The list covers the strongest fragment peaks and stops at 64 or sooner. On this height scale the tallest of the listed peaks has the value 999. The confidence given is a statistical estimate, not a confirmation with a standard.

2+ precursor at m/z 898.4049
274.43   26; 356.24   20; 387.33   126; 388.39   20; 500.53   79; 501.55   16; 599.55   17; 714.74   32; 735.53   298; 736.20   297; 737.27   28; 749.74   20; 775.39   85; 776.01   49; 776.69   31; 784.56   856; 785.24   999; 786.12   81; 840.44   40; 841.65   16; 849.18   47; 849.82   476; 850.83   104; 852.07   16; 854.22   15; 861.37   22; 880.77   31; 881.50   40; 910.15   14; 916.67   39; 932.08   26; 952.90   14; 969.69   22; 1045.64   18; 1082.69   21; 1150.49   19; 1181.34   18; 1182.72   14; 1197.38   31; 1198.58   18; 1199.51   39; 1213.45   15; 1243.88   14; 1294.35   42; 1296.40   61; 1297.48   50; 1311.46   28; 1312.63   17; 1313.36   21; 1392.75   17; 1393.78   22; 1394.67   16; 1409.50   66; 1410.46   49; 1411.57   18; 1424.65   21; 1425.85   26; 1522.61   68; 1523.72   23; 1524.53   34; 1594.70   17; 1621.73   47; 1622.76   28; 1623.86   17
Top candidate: VEPEES(ph)ESDDVIIVR (confidence 0.98)
PTMs: phosphorylation on S6
Share of listed intensity explained: 59%
Bond coverage: 10 of 14
Protein: Protein IQ-DOMAIN 32 (IQD32, Q9FXI5)
Position in protein: 188-202
Matched peaks: y2 (274.43) | y3 (387.33) | y3 isotope (388.39) | y4 (500.53) | y4 isotope (501.55) | y5 (599.55) | y6 (714.74) | y13-H3PO4++ (735.53) | y12++ (736.20) | y13-H2O++ (775.39) | y13++ (784.56) | y14++ (849.18) | precursor-H3PO4++ (849.82) | y8 (916.67) | b10 (1197.38) | b11-H3PO4 (1198.58) | b11 (1296.40) | b11 isotope (1297.48) | b12-H3PO4 (1311.46) | b12-H3PO4 isotope (1312.63) | b12 (1409.50) | b12 isotope (1410.46) | b13-H3PO4 (1424.65) | b13 (1522.61) | b14 (1621.73) | b14 isotope (1622.76)

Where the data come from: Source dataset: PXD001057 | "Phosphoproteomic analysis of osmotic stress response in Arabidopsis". Sample source (organism): Arabidopsis thaliana. The sample: strain: Columbia-0; genotype: wild type; time: 10 d growth, 5 min treatment; medium: modified Murashige and Skoog liquid medium with 1% sucrose; extract: soluble fraction, phosphopeptides enriched by TiO2; fraction: SCX fraction 4. Source instrument: LTQ Orbitrap. Low-resolution MS/MS; allow 0.5 m/z on fragment masses.